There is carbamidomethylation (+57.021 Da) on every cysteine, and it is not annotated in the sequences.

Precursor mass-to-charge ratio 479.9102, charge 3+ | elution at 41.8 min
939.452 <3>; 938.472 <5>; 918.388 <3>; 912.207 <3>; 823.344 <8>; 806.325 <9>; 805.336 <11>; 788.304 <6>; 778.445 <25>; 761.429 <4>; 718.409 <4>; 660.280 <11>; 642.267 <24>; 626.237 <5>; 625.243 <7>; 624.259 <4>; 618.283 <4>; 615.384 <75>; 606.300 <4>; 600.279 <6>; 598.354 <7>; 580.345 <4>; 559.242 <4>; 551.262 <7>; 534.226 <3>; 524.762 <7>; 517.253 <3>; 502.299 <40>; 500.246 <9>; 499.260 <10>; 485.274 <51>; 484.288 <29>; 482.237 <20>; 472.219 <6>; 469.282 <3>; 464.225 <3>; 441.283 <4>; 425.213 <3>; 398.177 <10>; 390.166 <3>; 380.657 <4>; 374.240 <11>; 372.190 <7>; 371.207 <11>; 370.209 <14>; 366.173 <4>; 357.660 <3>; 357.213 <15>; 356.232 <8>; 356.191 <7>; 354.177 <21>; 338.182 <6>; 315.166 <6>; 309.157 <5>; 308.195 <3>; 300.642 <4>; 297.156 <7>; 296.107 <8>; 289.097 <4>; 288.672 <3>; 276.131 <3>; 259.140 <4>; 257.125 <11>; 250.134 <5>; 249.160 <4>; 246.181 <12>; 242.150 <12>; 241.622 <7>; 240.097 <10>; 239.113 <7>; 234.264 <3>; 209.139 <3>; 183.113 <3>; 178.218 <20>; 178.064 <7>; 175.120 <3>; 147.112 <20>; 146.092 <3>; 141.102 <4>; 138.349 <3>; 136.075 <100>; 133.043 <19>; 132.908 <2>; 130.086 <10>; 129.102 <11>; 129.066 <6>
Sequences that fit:
1. EK(+114.04)QCYLQQVK (secure)
Mods: a diglycine remnant of ubiquitin on K2
Formula: C61H100N18O20S
Calculated monoisotopic mass: 1436.7082 Da
Precursor mass error: +0.4 ppm
Intensity explained: 71%
Bond coverage: 8 of 9
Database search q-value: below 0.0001
Source protein: E3 ubiquitin-protein ligase RNF213 (RNF213, Q63HN8)
Protein positions: 4255-4264
Organism: Homo sapiens
Order not fixed by the main ion series: E1-K2
Annotated peaks: 129.102 -> y1-H2O; 130.086 -> y1-NH3; 133.043 -> imm(C(cam)); 136.075 -> imm(Y); 147.112 -> y1; 241.622 -> b3-H2O++; 242.150 -> int(LQ); 246.181 -> y2; 257.125 -> int(QQ); 289.097 -> int(QC); 308.195 -> y5++; 354.177 -> b2-H2O; 356.191 -> int(QQV); 356.232 -> y3-H2O; 357.213 -> y3-NH3; 370.209 -> int(LQQ); 371.207 -> int(K(+114.04)Q); 372.190 -> b2; 374.240 -> y3; 482.237 -> b3-H2O; 484.288 -> y4-H2O; 485.274 -> y4-NH3; 500.246 -> b3; 502.299 -> y4; 598.354 -> y5-NH3; 615.384 -> y5; 642.267 -> b4-H2O; 660.280 -> b4; 761.429 -> y6-NH3; 778.445 -> y6; 805.336 -> b5-H2O; 806.325 -> b5-NH3; 823.344 -> b5; 938.472 -> y7

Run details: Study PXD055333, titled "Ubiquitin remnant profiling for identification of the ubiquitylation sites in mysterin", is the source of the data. The sample analysed here came from Homo sapiens. Protease used: trypsin. Precursors were fragmented using HCD; instrument: Orbitrap Fusion Lumos.